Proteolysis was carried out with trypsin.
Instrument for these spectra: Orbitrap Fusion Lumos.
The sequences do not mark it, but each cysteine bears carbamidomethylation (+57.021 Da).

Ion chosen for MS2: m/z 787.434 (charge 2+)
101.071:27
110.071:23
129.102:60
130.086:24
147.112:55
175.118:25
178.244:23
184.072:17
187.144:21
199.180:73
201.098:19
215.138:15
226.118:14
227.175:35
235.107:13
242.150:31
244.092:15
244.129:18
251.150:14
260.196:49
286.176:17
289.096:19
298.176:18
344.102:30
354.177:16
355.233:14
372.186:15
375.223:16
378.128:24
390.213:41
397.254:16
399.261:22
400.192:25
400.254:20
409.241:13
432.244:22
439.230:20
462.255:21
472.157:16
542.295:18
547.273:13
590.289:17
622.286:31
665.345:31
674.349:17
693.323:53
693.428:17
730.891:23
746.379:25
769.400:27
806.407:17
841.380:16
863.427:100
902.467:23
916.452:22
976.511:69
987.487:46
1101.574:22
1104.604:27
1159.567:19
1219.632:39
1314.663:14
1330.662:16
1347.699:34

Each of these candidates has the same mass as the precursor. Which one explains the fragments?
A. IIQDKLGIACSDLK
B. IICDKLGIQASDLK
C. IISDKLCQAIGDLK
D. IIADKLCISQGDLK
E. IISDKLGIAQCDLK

A
A count of matched b and y ions gives 17 for A, 9 for B, 9 for C, 9 for D and 8 for E.

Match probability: 0.99
Peak annotations:
immonium Q 101.07
y1-H2O 129.10
y1-NH3 130.09
y1 147.11
a2 199.18
b2 227.18
internal IQ 242.15
internal QD 244.09
internal DK 244.13
y2 260.20
b3 355.23
internal QDK 372.19
y3 375.22
y4 462.26
y5 622.29
y12-H2O++ 665.35
y12++ 674.35
y6 693.32
b6-H2O 693.43
y13++ 730.89
y7 806.41
y8 863.43
y9 976.51
y10 1104.60
y11 1219.63
b12 1314.66
y12-NH3 1330.66
y12 1347.70